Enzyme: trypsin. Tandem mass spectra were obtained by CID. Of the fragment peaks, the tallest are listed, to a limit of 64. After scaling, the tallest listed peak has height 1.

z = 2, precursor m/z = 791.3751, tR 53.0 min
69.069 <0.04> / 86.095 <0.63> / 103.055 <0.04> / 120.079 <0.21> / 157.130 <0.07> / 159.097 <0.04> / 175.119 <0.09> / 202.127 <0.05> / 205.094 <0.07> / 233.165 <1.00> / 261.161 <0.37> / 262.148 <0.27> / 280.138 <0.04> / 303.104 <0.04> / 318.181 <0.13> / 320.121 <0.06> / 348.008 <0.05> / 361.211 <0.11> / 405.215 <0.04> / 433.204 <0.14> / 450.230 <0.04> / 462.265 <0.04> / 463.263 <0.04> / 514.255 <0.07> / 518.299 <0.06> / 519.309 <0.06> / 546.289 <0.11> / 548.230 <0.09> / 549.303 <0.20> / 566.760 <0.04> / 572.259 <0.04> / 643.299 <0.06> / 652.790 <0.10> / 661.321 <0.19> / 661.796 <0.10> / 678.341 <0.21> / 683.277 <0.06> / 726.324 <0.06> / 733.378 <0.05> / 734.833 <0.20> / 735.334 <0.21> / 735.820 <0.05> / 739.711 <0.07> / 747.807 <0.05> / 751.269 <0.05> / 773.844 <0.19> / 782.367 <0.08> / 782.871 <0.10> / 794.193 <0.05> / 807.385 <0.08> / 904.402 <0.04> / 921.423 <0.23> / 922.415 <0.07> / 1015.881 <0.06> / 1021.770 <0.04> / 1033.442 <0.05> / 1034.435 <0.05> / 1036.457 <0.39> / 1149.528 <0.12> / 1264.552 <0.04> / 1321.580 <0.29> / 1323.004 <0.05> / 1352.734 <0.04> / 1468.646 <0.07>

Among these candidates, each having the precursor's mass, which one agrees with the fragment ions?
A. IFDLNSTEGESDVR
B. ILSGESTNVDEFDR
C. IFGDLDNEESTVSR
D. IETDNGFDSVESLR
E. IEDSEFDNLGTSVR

C, namely IFGDLDNEESTVSR. Matched b and y fragment ions: 5 for A, 3 for B, 20 for C, 3 for D and 4 for E.

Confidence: 99%
Peak labels: {"immonium L/I": 86.095, "immonium F": 120.079, "y1": 175.119, "a2": 233.165, "b2": 261.161, "y2": 262.148, "b3": 318.181, "internal FGD": 320.121, "a4": 405.215, "b4": 433.204, "y4": 462.265, "a5": 518.299, "b5": 546.289, "y5": 549.303, "y10-NH3^2": 566.760, "b6-H2O": 643.299, "y12-NH3^2": 652.790, "b6": 661.321, "y6": 678.341, "y13-NH3^2": 726.324, "y13^2": 734.833, "y13^2 13C": 735.334, "p-H2O^2": 782.367, "p-NH3^2": 782.871, "y7": 807.385, "b8": 904.402, "y8": 921.423, "b9": 1033.442, "y9": 1036.457, "y10": 1149.528, "y11": 1264.552, "y12": 1321.580, "y13": 1468.646}